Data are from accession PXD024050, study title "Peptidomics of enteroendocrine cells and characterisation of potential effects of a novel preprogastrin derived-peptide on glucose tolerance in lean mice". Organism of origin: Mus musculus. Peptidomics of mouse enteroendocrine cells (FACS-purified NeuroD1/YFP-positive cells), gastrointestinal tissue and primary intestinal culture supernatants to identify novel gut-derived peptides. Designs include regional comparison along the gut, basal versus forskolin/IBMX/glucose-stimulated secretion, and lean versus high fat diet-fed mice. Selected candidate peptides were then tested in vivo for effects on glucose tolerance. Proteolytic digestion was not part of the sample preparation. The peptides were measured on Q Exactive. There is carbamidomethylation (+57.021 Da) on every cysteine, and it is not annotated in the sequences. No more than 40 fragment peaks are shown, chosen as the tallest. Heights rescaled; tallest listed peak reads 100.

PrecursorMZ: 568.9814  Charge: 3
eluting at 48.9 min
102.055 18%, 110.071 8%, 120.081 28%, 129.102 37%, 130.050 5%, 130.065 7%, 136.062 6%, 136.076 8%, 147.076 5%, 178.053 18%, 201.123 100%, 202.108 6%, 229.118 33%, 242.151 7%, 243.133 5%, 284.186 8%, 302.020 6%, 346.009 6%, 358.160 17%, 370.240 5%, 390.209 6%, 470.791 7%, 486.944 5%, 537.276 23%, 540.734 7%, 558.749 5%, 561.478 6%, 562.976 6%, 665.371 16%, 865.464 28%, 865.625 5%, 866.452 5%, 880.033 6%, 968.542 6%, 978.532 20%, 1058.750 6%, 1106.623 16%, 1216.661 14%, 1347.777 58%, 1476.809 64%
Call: DLELQKIAEKFSQR - almost certain
Calculated monoisotopic mass: 1703.9206 Da
Precursor error: +1.0 ppm
Intensity explained: 72%
Bond coverage: 8 of 13
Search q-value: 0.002
Taxon: Mus musculus
Stretches of unproven order: D1-L2, L4-Q5, A8-E9, S12-R14
Annotated peaks: 390.209 = y3, 537.276 = y4, 665.371 = y5, 865.464 = y7, 978.532 = y8, 1106.623 = y9, 1347.777 = y11, 1476.809 = y12, 229.118 = b2, 358.160 = b3, 1216.661 = y10-H2O, 201.123 = a2, 562.976 = precursor-H2O³⁺, 242.151 = int. LQ, 243.133 = int. LE, 102.055 = imm. E, 120.081 = imm. F